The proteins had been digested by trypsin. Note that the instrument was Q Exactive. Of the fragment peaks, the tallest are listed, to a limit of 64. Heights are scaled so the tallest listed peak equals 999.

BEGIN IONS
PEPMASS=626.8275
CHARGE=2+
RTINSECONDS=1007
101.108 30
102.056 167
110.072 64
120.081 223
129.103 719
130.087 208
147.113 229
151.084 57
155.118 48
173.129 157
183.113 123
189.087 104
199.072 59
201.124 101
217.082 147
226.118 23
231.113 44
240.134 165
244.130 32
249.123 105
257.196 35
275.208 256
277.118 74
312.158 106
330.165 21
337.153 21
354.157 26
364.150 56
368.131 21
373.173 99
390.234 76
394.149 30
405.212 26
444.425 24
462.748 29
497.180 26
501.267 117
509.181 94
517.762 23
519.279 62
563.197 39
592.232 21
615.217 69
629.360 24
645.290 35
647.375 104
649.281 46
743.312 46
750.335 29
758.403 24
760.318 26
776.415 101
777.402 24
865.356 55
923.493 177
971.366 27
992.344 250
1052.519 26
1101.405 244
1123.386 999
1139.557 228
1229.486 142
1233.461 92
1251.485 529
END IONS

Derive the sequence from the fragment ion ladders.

Precursor m/z 626.8275, charge 2+, neutral mass 1251.640 Da.

y series (read from the C-terminus; start 19.018, water plus a proton):
y1 147.113: +128.095 = K
y2 275.208: +128.095 = K
y3 390.234: +115.026 = D
y4 519.279: +129.045 = E
y5 647.375: +128.096 = K
y6 776.415: +129.040 = E
y7 923.493: +147.078 = F
y8 1052.519: +129.026 = E
y9 1139.557: +87.038 = S
Going from the last y ion to the whole peptide (MH+): 113.09 = L/I

In the b series, reading runs from the N-terminus and begins at a proton (1.007):
b2 201.124: +200.117 = perhaps L/I + S, or T + V (order unknown)
b3 330.165: +129.041 = E

Match: LSEFEKEDKK, calculated mass 1251.635 Da. Telling L from I takes more than these masses.

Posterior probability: 99%
Peak assignments: 147.113 (y1) | 275.208 (y2) | 390.234 (y3) | 519.279 (y4) | 647.375 (y5) | 776.415 (y6) | 923.493 (y7) | 1052.519 (y8) | 1139.557 (y9) | 201.124 (b2) | 330.165 (b3) | 129.103 (y1-H2O) | 130.087 (y1-NH3) | 257.196 (y2-H2O) | 501.267 (y4-H2O) | 629.360 (y5-H2O) | 758.403 (y6-H2O) | 517.762 (y8-H2O(2+)) | 183.113 (b2-H2O) | 312.158 (b3-H2O) | 173.129 (a2) | 364.150 (internal-SEF) | 373.173 (internal-KED) | 405.212 (internal-FEK) | 101.108 (imm(K)) | 102.056 (imm(E)) | 120.081 (imm(F))